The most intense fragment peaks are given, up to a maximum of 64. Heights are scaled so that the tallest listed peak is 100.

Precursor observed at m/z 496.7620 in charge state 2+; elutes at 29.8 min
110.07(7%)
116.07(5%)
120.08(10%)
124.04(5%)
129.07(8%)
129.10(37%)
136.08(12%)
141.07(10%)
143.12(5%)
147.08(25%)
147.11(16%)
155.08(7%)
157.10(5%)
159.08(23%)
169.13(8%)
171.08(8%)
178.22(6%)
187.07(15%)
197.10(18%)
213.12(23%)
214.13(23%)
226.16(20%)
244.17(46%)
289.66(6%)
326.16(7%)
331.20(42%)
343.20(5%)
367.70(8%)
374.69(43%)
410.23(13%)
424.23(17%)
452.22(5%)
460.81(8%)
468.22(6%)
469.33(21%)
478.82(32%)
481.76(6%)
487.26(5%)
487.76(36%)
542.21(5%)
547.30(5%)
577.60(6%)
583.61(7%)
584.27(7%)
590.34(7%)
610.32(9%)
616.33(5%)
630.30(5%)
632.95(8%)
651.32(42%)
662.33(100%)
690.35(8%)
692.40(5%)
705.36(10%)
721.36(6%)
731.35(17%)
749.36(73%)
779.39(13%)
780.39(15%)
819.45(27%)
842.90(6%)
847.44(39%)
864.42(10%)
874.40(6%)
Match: GRYGLDSPK, almost certain
PTMs: none
Elemental formula: C43H69N13O14
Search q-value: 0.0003
Protein's organism: Homo sapiens
Precursor neutral mass: 991.509 Da
Order taken from the database: G1-R2, G4-L5
Assigned peaks: y1-H2O (129.10) | immonium Y (136.08) | y1 (147.11) | b2-NH3 (197.10) | b2 (214.13) | y2-H2O (226.16) | y2 (244.17) | y3 (331.20) | prec-H2O^2 (487.76) | b5 (547.30) | y6 (616.33) | b6 (662.33) | a7 (721.36) | b7-H2O (731.35) | b7 (749.36) | y7 (779.39)

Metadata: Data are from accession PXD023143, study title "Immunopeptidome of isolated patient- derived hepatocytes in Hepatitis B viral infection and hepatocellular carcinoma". Species of origin: Homo sapiens. The sample: extract: HLA-I bound peptides (immunoprecipitation). No protease step here; the peptides were measured undigested. MS/MS on Orbitrap Fusion Lumos, fragmentation by HCD.